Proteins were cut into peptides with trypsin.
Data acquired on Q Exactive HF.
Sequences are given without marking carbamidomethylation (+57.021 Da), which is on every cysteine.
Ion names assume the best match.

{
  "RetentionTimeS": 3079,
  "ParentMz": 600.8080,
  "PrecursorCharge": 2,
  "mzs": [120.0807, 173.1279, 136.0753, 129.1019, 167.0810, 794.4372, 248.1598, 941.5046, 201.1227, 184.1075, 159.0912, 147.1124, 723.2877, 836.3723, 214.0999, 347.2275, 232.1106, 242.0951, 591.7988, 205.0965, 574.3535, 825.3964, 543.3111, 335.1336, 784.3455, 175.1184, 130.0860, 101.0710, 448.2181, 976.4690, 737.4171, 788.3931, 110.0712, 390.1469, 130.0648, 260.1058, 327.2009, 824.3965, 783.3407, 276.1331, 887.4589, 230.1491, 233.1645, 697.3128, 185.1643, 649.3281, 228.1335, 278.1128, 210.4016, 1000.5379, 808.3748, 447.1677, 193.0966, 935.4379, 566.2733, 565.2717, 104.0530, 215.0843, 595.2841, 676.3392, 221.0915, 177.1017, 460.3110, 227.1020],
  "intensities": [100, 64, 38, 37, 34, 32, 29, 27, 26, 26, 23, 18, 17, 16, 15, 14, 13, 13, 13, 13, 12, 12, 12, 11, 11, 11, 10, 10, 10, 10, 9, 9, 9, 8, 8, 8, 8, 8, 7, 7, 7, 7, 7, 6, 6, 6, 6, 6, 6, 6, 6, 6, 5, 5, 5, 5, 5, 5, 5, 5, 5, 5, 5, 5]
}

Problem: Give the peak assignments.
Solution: y(1) at 147.1124 | y(2) at 248.1598 | y(3) at 347.2275 | y(4) at 460.3110 | y(5) at 574.3535 | y(6) at 737.4171 | y(7) at 794.4372 | y(8) at 941.5046 | b(2) at 260.1058 | y(1)-H2O at 129.1019 | y(1)-NH3 at 130.0860 | y(2)-H2O at 230.1491 | b(2)-H2O at 242.0951 | b(3)-NH3 at 390.1469 | b(4)-NH3 at 447.1677 | b(6)-H2O at 723.2877 | b(7)-H2O at 836.3723 | b(8)-H2O at 935.4379 | a(1) at 101.0710 | a(2) at 232.1106 | precursor-H2O(2+) at 591.7988 | VT-CO internal at 173.1279 | FG-CO internal at 177.1017 | GY-CO internal at 193.0966 | VT internal at 201.1227 | FG internal at 205.0965 | GY internal at 221.0915 | NL internal at 228.1335 | YN internal at 278.1128 | NLV internal at 327.2009 | GYN internal at 335.1336 | GYNL internal at 448.2181 | imm(M) at 104.0530 | imm(F) at 120.0807 | imm(Y) at 136.0753

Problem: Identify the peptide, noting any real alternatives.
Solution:
1. QMFGYNLVTK (99%)